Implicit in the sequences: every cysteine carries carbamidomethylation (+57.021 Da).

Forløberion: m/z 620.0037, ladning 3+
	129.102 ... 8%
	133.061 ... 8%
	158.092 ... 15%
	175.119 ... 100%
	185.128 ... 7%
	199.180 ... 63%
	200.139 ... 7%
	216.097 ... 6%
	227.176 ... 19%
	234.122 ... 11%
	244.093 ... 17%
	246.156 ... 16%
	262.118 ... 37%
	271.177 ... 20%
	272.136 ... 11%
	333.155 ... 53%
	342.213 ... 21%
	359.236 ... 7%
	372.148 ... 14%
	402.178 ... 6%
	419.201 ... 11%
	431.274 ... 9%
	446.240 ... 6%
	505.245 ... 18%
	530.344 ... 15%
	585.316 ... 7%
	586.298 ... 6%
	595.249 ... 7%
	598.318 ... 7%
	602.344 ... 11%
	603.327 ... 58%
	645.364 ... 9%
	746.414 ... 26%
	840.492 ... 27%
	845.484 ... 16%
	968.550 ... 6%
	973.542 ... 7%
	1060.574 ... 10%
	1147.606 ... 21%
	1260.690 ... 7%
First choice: LLDQQLSSQVTDVQKR, 99%
Calculated mass: 1856.9956 Da | Matched intensity: 48% | Bonds covered: 11 of 15 | Precursor neutral mass: 1856.989 Da | Order not fixed by the main ion series: D3-Q5, Q14-K15
Labelled peaks: [(175.119, "y1"), (431.274, "y3"), (530.344, "y4"), (645.364, "y5"), (746.414, "y6"), (845.484, "y7"), (973.542, "y8"), (1060.574, "y9"), (1147.606, "y10"), (1260.690, "y11"), (227.176, "b2"), (598.318, "b5"), (158.092, "y1-17"), (199.180, "a2"), (216.097, "int SQ"), (244.093, "int DQ")]

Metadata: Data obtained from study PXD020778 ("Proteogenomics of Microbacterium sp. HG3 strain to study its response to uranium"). Species sampled: Microbacterium sp. Sample conditions: strain: HG3. The digesting enzyme was trypsin. Analysis was carried out on Q Exactive HF.